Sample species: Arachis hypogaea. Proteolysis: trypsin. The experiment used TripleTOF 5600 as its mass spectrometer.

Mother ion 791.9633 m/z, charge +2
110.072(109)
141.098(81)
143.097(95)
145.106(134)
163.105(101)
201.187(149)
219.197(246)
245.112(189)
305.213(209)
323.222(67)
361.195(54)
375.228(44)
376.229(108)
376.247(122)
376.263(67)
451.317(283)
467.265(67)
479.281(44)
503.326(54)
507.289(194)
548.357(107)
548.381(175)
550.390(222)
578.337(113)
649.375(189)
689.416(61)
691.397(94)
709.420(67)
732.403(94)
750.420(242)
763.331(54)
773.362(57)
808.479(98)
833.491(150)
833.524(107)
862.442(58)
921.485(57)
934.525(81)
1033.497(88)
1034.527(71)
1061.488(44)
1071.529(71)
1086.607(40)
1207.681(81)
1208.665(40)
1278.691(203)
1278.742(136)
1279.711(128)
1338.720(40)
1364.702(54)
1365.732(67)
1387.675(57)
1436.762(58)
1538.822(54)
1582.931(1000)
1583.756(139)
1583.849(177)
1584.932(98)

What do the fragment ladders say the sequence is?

The neutral mass is 1581.912 Da for the 2+ precursor at m/z 791.9633.

y series, C-terminal end first, starting from the mass of water plus a proton (19.018):
y1 451.317: +432.299 = K(+304.21)
y2 550.390: +99.073 = V
y 833.491: +283.101 = a gap (residues unknown)
From the final y ion to the whole peptide (MH+): 749.43 = a gap (residues unknown)

b ladder, read from the N-terminal end, beginning with a proton (1.007):
b1 376.247: +375.240 = A with the terminal +304.21
b2 507.289: +131.042 = M
b3 578.337: +71.048 = A
b4 649.375: +71.038 = A
b5 750.420: +101.045 = T

What the steps support is [+304.2054]-AMAAT{283.101}VK[+304.2054]; they leave the rest open.

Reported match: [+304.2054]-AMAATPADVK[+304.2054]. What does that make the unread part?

The gap of 283.101 is PAD, calculated 283.117.
The peptide's calculated mass is 1581.901 Da.

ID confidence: 99%
Fragment assignments: cleaved tag = 305.213, b(1) = 376.247, y(1) = 451.317, b(2) = 507.289, y(2) = 550.390, b(3) = 578.337, b(4) = 649.375, b(5)-18 = 732.403, b(5) = 750.420, y(5) = 833.491, y(9) = 1207.681